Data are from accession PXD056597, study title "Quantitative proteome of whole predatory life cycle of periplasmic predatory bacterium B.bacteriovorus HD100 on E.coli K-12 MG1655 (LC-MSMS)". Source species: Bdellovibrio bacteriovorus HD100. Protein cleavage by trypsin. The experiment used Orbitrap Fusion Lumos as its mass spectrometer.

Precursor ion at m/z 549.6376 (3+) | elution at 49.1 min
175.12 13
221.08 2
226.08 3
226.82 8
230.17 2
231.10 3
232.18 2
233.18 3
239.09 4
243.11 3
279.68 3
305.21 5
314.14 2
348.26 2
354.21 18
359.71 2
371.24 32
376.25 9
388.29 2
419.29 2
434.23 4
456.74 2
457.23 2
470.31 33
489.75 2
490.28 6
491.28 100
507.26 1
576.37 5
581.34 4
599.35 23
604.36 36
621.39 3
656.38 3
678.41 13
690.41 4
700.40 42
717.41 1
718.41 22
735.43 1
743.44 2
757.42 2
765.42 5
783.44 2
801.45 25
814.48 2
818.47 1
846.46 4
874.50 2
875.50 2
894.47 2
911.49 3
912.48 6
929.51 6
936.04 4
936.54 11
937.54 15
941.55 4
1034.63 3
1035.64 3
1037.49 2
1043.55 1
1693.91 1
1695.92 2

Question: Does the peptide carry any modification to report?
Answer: Yes, the peptide carries a TMTpro tag on the N-terminus.

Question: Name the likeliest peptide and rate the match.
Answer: (+304.21)-ADINQTTEVPVR
Probability: 99%

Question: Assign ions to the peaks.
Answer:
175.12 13 y1
221.08 2 unknown
226.08 3 unknown
226.82 8 unknown
230.17 2 unknown
231.10 3 int. TE
232.18 2 unknown
233.18 3 unknown
239.09 4 unknown
243.11 3 int. NQ
279.68 3 unknown
305.21 5 whole tag
314.14 2 unknown
348.26 2 a1
354.21 18 y3-NH3
359.71 2 unknown
371.24 32 y3
376.25 9 b1
388.29 2 unknown
419.29 2 unknown
434.23 4 unknown
456.74 2 y8-NH3 2+
457.23 2 unknown
470.31 33 y4
489.75 2 unknown
490.28 6 unknown
491.28 100 b2
507.26 1 unknown
576.37 5 a3
581.34 4 y5-H2O
599.35 23 y5
604.36 36 b3
621.39 3 unknown
656.38 3 unknown
678.41 13 unknown
690.41 4 a4
700.40 42 y6
717.41 1 unknown
718.41 22 b4
735.43 1 unknown
743.44 2 unknown
757.42 2 unknown
765.42 5 unknown
783.44 2 y7-H2O
801.45 25 y7
814.48 2 unknown
818.47 1 a5
846.46 4 b5
874.50 2 unknown
875.50 2 unknown
894.47 2 unknown
911.49 3 y8-H2O
912.48 6 y8-NH3
929.51 6 y8
936.04 4 unknown
936.54 11 unknown
937.54 15 unknown
941.55 4 unknown
1034.63 3 unknown
1035.64 3 unknown
1037.49 2 unknown
1043.55 1 y9
1693.91 1 unknown
1695.92 2 unknown

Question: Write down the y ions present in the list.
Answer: y1, y3, y4, y5, y6, y7, y8 and y9.

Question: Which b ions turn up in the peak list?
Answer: b1, b2, b3, b4 and b5.

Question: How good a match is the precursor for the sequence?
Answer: The calculated m/z equals 549.6393; accordingly, the error equals -3.0 ppm.

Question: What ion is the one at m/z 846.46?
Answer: Peak at m/z 846.46, assigned b5: the first 5 residues (ADINQ), charge 1+.